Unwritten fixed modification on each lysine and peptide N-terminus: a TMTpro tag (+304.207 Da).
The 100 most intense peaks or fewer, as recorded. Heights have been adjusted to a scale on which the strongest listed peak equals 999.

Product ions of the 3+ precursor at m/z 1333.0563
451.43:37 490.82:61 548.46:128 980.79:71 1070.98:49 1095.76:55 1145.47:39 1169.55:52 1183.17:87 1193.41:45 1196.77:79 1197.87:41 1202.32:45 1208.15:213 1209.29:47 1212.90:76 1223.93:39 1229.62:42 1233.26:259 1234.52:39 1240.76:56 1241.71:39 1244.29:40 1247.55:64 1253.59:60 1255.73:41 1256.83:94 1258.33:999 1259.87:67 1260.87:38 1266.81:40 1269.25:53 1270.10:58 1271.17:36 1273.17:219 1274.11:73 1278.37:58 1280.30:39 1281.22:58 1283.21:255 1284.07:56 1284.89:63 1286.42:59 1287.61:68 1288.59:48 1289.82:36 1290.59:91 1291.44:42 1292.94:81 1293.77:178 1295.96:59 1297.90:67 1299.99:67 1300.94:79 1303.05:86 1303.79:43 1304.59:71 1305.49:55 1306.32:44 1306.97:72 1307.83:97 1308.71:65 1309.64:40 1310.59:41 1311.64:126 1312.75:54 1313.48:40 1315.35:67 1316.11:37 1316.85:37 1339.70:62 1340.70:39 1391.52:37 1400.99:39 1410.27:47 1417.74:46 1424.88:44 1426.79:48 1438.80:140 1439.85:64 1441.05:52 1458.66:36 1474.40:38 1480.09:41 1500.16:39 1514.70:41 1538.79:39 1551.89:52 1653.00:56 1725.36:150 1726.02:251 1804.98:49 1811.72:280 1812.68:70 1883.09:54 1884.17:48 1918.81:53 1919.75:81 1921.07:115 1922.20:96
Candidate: APGFGGFGSSAVSGGSTAAMITETIIETDKPK [fairly high, 90%]
Chemical formula: C158[13C]21H289N37[15N]6O56S
Monoisotopic mass: 3996.1336 Da
Precursor mass error: +3.4 ppm
Intensity explained: 27%
Bonds covered: 14 of 31
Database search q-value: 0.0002
Source protein: Coatomer subunit delta (ARCN1, P48444)
Observed mass: 3996.147 Da
Residues the ladder does not order: P2-S10, G14-I21, T22-E23, I26-E27
Peak annotations: y1 = 451.43; y2 = 548.46; y3 = 980.79; y4 = 1095.76; y5 = 1196.77; y7 = 1438.80; y8 = 1551.89; y9 = 1653.00; y11 = 1883.09; y19^2+ = 1286.42; y31^2+ = 1811.72; y31^3+ = 1208.15; b10 = 1169.55; b11 = 1240.76; b12 = 1339.70; b13 = 1426.79; b25^2+ = 1280.30; b30^2+ = 1725.36; y6-H2O = 1307.83; a12 = 1311.64; y5 isotope = 1197.87; b11 isotope = 1241.71; y6-H2O isotope = 1308.71; b12 isotope = 1340.70; y7 isotope = 1439.85; y11 isotope = 1884.17

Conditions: Species of origin: Homo sapiens. Experimental condition: strain: HEK293T; material: cultured cells; extract: AHA-labelled newly synthesized proteins, streptavidin enrichment. Cleaved with trypsin. Spectra were acquired by CID fragmentation; the instrument was Orbitrap Fusion Lumos. MS2 resolution: low (0.5 m/z tolerance).